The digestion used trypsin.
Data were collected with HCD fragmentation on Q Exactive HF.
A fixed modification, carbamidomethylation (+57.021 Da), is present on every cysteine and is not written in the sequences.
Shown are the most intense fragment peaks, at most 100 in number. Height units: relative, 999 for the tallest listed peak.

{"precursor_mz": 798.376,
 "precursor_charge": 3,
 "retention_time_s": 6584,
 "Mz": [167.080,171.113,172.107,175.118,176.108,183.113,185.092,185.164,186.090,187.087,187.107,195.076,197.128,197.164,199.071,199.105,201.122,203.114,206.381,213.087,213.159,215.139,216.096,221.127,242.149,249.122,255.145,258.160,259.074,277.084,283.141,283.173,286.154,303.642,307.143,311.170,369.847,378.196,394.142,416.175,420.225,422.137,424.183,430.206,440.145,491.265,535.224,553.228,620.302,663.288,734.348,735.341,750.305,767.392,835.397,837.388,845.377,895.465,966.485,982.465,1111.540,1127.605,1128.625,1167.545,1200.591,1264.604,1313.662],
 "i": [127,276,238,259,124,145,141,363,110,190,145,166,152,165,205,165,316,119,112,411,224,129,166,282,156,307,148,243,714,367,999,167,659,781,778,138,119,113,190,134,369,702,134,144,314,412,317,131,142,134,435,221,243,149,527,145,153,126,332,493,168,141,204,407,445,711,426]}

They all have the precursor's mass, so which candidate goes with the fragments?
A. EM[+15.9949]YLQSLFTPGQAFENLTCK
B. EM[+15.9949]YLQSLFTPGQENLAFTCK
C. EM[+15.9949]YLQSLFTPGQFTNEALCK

C (EM[+15.9949]YLQSLFTPGQFTNEALCK). b and y ion matches: 7 for A, 7 for B and 12 for C.

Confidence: near certain, 99%
Peak assignments:
307.143	y2
420.225	y3
491.265	y4
620.302	y5
734.348	y6
835.397	y7
982.465	y8
1167.545	y10
1264.604	y11
277.084	b2
440.145	b3
553.228	b4
213.087	b2-64
259.074	b2-18
422.137	b3-18
535.224	b4-18
663.288	b5-18
750.305	b6-18
283.141	int(PGQ)
416.175	int(TNEA)
430.206	int(PGQF)